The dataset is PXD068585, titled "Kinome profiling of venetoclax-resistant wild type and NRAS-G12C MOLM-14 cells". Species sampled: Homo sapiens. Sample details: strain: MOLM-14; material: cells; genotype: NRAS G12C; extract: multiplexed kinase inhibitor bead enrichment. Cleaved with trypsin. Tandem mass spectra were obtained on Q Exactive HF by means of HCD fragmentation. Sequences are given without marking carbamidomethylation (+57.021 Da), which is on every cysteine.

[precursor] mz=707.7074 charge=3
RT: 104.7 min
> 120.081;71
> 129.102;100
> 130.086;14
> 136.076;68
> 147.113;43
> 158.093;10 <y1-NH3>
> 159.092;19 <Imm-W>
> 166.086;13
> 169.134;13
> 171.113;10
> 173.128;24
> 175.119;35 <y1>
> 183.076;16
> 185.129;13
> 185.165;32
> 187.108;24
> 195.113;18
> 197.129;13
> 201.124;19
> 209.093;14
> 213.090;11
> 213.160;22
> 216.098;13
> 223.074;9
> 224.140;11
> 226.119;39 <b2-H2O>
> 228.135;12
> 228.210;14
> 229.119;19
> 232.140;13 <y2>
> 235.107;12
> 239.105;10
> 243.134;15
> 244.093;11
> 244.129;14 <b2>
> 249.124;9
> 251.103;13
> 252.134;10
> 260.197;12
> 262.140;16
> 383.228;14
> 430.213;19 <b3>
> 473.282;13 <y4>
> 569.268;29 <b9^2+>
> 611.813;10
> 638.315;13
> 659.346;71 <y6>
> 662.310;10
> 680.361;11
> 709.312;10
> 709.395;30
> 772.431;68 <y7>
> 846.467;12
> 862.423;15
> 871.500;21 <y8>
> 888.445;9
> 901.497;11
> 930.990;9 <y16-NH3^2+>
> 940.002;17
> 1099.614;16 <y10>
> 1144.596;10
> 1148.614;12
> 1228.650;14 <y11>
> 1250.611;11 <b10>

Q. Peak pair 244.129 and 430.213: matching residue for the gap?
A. The gap equals 186.084 and corresponds to tryptophan (W), which has a residue mass of 186.079.

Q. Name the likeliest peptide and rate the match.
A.
1. DKWVLNHEDLVLGEQIGR [0.99]

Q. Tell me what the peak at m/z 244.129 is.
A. m/z 244.129: b2, the first 2 residues (DK), charge 1+.

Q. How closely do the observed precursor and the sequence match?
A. Taking 707.7078 as the calculated m/z, the error equals -0.5 ppm.

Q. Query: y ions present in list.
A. y1, y2, y4, y6, y7, y8, y10 and y11.

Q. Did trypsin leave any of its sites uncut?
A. 1 missed: after K2.